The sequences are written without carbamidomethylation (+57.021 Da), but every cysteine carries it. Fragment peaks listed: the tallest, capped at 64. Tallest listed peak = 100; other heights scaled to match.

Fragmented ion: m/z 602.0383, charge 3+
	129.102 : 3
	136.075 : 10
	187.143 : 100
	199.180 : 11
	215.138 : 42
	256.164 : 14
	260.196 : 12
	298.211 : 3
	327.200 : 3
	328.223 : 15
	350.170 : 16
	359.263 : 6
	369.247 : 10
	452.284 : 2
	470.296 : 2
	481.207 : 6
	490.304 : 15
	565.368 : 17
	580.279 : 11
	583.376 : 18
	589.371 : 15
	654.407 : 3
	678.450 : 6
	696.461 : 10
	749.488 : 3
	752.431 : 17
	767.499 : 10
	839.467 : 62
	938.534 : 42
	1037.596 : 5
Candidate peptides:
  TILIAALAVVSYVMVLK, firm
Mods: none
Chemical formula: C86H150N18O21S
Monoisotopic mass: 1803.0944 Da
Matched intensity: 94%
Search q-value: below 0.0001
Organism: Pseudomonas putida
Neutral mass: 1803.093 Da
Order not shown by the fragments: T1-I2, I4-A6, L16-K17
Fragment ions: 260.196: y2+, 359.263: y3+, 490.304: y4+, 589.371: y5+, 752.431: y6+, 839.467: y7+, 938.534: y8+, 1037.596: y9+, 215.138: b2+, 328.223: b3+, 583.376: b6+, 696.461: b7+, 767.499: b8+, 129.102: y1-H2O+, 565.368: b6-H2O+, 678.450: b7-H2O+, 749.488: b8-H2O+, 187.143: a2+, 256.164: int(IAA), 298.211: int(LIA), 327.200: int(AALA), 350.170: int(VSY), 369.247: int(LIAA), 481.207: int(SYVM), 136.075: Y immonium

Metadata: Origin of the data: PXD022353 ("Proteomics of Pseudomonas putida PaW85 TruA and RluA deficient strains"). The sample comes from Pseudomonas putida KT2440. Sample details: strain: PaW85 (KT2440 isogenic); material: whole cells; genotype: rluA deletion; medium: M9 glucose + casamino acids; time: mid-log phase. The sample was digested using trypsin. Instrument = LTQ Orbitrap XL.